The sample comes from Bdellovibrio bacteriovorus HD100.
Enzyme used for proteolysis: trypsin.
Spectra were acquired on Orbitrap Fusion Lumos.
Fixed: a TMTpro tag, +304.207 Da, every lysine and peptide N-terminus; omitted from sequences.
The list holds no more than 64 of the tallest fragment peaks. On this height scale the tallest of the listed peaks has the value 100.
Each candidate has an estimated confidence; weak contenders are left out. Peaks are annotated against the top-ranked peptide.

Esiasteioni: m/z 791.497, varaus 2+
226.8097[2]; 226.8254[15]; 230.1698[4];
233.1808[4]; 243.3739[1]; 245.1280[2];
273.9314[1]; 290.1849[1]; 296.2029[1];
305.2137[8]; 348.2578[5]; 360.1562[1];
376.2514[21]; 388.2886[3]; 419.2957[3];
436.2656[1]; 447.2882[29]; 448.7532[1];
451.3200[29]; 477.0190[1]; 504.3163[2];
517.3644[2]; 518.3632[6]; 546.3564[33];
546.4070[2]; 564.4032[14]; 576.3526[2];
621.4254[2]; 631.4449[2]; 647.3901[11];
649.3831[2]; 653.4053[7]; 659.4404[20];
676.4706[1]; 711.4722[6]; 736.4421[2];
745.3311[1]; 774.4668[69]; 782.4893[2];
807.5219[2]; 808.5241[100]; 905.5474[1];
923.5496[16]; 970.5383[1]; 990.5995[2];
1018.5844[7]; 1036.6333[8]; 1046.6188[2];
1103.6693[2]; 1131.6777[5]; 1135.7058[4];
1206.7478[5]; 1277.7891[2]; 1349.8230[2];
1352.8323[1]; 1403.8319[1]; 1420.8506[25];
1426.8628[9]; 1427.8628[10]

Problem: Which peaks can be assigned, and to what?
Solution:
808.5241	y4
774.4668	b5
546.3564	b3
447.2882	b2
451.3200	y1
376.2514	b1
659.4404	b4
923.5496	y5
564.4032	y2
1036.6333	y6
305.2137	whole tag
1018.5844	b7
518.3632	a3
711.4722	y3
1131.6777	b8
1206.7478	y8
348.2578	a1
1135.7058	y7
419.2957	a2
990.5995	a7
631.4449	a4
245.1280	PF internal
782.4893	precursor-H2O++
905.5474	y5-H2O
360.1562	DPF internal

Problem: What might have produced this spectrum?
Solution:
  AAVIDPFLK (0.99)

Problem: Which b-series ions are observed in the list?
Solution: b1, b2, b3, b4, b5, b7 and b8.

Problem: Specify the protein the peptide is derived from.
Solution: tRNA-specific 2-thiouridylase MnmA (mnmA, Q6MLR7), residues 83 to 91.

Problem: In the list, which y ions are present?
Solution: y1, y2, y3, y4, y5, y6, y7 and y8.

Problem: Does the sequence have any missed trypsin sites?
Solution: Missed sites: 0.